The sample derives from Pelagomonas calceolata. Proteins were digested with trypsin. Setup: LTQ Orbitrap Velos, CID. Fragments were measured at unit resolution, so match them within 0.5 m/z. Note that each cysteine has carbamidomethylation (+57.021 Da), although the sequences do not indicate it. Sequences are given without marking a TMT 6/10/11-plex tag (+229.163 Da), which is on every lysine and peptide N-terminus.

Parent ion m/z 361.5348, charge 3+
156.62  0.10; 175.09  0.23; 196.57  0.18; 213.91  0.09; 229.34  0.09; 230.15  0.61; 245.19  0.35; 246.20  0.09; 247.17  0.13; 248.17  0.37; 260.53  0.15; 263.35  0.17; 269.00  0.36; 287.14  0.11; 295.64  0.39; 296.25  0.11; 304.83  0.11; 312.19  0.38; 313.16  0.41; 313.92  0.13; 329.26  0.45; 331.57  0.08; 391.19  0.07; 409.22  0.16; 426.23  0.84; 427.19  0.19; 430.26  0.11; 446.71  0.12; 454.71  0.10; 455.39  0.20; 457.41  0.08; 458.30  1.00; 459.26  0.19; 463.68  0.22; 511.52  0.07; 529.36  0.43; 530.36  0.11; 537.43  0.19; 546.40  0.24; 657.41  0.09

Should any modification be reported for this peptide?
No.

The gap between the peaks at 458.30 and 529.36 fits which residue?
The match is alanine (A): gap 71.06, residue mass 71.04.

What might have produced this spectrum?
  VEAQNHR (prob. 99%)

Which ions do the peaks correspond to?
175.09: y1 +R
312.19: y2 +H
156.62: y2^2
426.23: y3 +N
313.16: y5^2 +AQ
458.30: b2 +VE
529.36: b3 +A
657.41: b4 +Q
454.71: b6^2 +NH
409.22: y3-NH3
430.26: a2
329.26: b1 or b4^2
427.19: y3+i
459.26: b2+i
530.36: b3+i

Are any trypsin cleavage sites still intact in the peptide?
No.

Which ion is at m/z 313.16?
m/z 313.16: y5^2, the last 5 residues (AQNHR), charge 2+.